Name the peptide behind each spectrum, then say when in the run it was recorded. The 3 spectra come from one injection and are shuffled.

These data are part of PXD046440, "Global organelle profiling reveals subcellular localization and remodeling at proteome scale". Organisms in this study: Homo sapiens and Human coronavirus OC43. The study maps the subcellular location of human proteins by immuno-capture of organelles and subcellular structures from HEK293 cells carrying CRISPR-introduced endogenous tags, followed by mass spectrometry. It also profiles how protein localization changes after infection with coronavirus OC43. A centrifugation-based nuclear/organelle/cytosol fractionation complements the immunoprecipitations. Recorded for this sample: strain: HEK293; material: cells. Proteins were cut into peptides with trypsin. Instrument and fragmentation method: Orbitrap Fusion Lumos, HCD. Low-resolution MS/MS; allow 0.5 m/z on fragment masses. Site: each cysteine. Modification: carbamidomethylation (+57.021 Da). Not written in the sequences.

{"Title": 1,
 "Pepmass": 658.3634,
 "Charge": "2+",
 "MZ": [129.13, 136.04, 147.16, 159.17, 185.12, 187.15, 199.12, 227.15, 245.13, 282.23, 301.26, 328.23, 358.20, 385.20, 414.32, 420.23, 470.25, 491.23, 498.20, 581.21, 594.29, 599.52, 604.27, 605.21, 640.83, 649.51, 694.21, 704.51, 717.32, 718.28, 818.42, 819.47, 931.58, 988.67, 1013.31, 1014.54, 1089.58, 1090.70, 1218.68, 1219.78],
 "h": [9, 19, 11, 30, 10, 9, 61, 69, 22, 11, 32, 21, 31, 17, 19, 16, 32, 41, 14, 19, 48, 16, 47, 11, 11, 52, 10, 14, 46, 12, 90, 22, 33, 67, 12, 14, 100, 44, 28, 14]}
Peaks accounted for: 199.12 = a2, 227.15 = b2, 245.13 = y2-NH3, 328.23 = b3, 385.20 = b4, 420.23 = y4, 470.25 = a5, 491.23 = y5, 498.20 = b5, 581.21 = b6-H2O, 604.27 = y6, 605.21 = y6 M+1, 649.51 = p-H2O 2+, 717.32 = y7, 718.28 = y7 M+1, 818.42 = y8, 819.47 = y8 M+1, 931.58 = y9, 988.67 = y10, 1089.58 = y11, 1090.70 = y11 M+1, 1218.68 = y12, 1219.78 = y12 M+1
Hits:
#1 PETGLTLLASASR (confidence 0.99)
RT: 40.2 min

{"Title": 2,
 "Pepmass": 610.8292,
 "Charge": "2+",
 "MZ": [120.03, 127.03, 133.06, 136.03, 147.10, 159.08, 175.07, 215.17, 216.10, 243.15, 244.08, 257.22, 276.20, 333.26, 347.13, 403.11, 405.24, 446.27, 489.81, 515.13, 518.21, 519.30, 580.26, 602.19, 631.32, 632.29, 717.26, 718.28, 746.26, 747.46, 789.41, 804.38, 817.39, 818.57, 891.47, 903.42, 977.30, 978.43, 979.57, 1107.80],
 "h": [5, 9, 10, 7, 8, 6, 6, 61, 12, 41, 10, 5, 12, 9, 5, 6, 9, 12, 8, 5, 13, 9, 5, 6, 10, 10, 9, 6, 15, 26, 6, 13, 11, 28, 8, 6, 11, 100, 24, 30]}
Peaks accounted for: 147.10 = y1, 159.08 = immonium W, 215.17 = a2, 243.15 = b2, 333.26 = y2, 403.11 = y7 2+, 446.27 = y3, 489.81 = y9 2+, 717.26 = y6, 718.28 = y6 M+1, 747.46 = a8, 804.38 = y7, 891.47 = y8, 978.43 = y9, 979.57 = y9 M+1, 1107.80 = y10
Hits:
#1 IESSSGTILWK (confidence 0.99)
RT: 33.2 min

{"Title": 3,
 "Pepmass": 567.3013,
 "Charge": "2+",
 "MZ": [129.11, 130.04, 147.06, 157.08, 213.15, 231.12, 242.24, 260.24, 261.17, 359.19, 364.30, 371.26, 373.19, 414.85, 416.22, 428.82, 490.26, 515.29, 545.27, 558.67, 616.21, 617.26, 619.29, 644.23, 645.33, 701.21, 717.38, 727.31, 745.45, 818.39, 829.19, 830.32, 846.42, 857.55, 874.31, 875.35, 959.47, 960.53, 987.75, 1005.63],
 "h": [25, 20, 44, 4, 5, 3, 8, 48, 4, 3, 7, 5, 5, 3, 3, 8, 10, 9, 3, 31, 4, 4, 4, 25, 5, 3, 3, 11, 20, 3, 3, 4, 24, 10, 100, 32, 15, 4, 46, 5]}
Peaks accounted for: 129.11 = a1 or y1-H2O, 147.06 = y1, 242.24 = y2-H2O, 260.24 = y2, 371.26 = y3-H2O, 416.22 = b3, 490.26 = y4, 515.29 = b4, 558.67 = p-H2O 2+, 619.29 = y5, 644.23 = b5, 645.33 = b5 M+1, 717.38 = a6, 727.31 = b6-H2O, 745.45 = b6, 846.42 = a7, 857.55 = b7-NH3, 874.31 = b7, 875.35 = b7 M+1, 959.47 = y8-H2O or a8, 987.75 = b8
Hits:
#1 RQMVETELK (confidence 0.99)
RT: 13.6 min